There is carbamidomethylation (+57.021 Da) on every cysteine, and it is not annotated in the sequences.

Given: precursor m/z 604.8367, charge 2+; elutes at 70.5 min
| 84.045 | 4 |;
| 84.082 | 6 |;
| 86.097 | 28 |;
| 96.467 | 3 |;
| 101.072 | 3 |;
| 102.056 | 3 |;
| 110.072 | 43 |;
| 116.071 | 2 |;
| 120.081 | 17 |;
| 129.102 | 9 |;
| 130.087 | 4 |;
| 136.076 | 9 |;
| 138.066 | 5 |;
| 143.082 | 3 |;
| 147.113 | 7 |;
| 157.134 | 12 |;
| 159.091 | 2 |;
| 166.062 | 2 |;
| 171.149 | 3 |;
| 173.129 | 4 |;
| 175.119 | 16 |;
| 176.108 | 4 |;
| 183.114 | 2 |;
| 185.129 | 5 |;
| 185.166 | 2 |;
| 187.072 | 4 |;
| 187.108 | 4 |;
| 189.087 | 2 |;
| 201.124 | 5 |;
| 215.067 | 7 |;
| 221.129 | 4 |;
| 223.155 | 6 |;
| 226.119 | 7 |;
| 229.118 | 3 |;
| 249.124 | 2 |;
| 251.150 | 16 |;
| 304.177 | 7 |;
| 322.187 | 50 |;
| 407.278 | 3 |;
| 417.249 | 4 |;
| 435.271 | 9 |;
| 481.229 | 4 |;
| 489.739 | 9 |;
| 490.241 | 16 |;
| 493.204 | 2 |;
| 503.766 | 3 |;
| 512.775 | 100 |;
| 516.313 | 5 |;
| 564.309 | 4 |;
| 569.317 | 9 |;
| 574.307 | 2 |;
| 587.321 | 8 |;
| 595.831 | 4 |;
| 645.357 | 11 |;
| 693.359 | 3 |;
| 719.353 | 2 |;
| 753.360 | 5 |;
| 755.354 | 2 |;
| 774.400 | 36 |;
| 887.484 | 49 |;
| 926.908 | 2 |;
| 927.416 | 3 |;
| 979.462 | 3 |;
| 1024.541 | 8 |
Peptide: ALHLEEVLER (confidence 0.99)
Calculated monoisotopic mass: 1207.6561 Da | Mass error: +2.3 ppm | Intensity explained: 71% | Bond coverage: 8 of 9 | Organism: Pristionchus pacificus | Observed mass: 1207.659 Da
Marked peaks: y8 2+ at 512.78 | b3 at 322.19 | y7 at 887.48 | immonium H at 110.07 | y6 at 774.40 | immonium L/I at 86.10 | y1 at 175.12 | internal-LH at 251.15 | a2 at 157.13 | y5 at 645.36 | b4 at 435.27 | y9 2+ at 569.32 | y8 at 1024.54 | b3-H2O at 304.18 | internal-LH-CO at 223.16 | b2 at 185.13 | internal-EV-CO at 201.12 | y4 at 516.31 | parent-H2O 2+ at 595.83 | b5 at 564.31 | immonium E-H2O at 84.05 | y3 at 417.25 | internal-EV at 229.12 | immonium E at 102.06 | a4 at 407.28 | y8-H2O 2+ at 503.77 | b6 at 693.36

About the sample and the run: The study's record names Caenorhabditis briggsae and Pristionchus pacificus. Conditions of this sample: material: whole animals (gravid adults); genotype: wild type; treatment: IgG control (rabbit IgG); time: adult; extract: immunoprecipitation. For digestion, trypsin was used. MS/MS on Q Exactive Plus, fragmentation by HCD.